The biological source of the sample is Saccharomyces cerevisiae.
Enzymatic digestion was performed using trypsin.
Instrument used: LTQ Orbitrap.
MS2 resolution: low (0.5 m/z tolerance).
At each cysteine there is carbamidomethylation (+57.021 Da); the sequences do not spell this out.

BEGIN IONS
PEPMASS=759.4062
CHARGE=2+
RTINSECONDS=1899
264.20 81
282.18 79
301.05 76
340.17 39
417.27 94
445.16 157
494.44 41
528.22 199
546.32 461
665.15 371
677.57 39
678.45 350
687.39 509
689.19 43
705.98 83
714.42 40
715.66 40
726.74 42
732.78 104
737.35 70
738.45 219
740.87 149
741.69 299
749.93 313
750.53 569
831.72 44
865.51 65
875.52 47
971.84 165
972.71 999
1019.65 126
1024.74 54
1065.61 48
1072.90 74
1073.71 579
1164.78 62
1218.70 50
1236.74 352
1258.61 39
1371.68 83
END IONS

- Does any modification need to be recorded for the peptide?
  Yes, specifically a heavy SILAC label on K15.

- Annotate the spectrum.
  875.52 → y9
972.71 → y10 +P
1073.71 → y11 +T
1236.74 → y12 +Y
687.39 → y13 2+ +H
282.18 → b3 +SGH
445.16 → b4 +Y
546.32 → b5 +T
1218.70 → y12-H2O
678.45 → y13-H2O 2+
264.20 → b3-H2O
528.22 → b5-H2O
738.45 → b7-H2O
417.27 → a4
750.53 → prec-H2O 2+

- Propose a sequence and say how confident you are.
    SGHYTPIPAGSSPLK(+6.02) | very strong, 99%